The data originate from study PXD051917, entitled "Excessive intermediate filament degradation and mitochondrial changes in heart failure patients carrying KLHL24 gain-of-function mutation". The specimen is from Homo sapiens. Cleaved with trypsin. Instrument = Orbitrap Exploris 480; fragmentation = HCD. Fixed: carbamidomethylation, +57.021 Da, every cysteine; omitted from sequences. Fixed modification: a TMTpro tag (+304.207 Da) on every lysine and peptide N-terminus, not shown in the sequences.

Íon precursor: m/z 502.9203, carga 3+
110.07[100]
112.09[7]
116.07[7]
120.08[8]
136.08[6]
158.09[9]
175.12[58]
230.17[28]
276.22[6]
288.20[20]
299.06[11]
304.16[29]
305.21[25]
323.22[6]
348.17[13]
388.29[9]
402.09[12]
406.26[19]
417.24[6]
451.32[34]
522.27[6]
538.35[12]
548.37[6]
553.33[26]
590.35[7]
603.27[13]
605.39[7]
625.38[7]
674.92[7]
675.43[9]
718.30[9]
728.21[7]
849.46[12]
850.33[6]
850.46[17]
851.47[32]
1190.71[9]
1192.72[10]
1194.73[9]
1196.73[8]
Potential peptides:
#1 TFHVDSPDER (99%)
Mods: only the fixed ones; Chemical formula: C59[13C]7H100N16[15N]2O22; Error: -2.9 ppm; Bond coverage: 6 of 9; Source protein: RAC-beta serine/threonine-protein kinase (AKT2, P31751); Protein positions: 87-96; Order taken from the database: H3-V4, S6-D8
Peak labels: 175.12: y1, 304.16: y2, 603.27: y5, 718.30: y6, 406.26: b1, 553.33: b2, 158.09: y1-NH3, 110.07: imm. H, 112.09: imm. R-NH3, 120.08: imm. F, 305.21: tag ion